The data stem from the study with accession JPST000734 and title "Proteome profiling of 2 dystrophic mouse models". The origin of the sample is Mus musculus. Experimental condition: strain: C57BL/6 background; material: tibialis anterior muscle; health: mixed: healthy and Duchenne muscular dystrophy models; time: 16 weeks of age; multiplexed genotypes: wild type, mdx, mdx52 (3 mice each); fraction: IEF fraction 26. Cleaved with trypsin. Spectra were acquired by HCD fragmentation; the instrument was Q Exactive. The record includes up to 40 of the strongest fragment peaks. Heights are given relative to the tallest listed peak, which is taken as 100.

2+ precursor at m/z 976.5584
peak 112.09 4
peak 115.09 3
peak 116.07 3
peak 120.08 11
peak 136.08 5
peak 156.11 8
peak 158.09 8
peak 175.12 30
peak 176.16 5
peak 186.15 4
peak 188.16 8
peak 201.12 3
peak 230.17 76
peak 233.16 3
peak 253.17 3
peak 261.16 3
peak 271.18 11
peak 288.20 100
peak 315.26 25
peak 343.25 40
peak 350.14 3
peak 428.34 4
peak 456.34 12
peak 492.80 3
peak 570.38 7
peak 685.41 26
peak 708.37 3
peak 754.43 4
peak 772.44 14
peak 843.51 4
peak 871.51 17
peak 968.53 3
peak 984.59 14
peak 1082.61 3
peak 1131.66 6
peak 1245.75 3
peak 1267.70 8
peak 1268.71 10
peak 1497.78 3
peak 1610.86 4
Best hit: [TMT6plex]-LLNDSVLFLAAYDLR
Confidence: very high, 99%
Runners-up: -
Calculated mass: 1951.0982 Da
Intensity explained: 89%
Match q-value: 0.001
Fragment ions:
y1+: 175.12
y2+: 288.20
y6+: 708.37
y8+: 968.53
y11+: 1267.70
b1+: 343.25
b2+: 456.34
b3+: 570.38
b4+: 685.41
b5+: 772.44
b6+: 871.51
b7+: 984.59
b8+: 1131.66
y1-NH3+: 158.09
y2-NH3+: 271.18
b5-H2O+: 754.43
a1+: 315.26
a2+: 428.34
a6+: 843.51
internal LF-CO: 233.16
internal LF: 261.16
internal AYD: 350.14
imm. R-NH3: 112.09
imm. F: 120.08
imm. Y: 136.08
tag ion: 230.17
y11+ isotope: 1268.71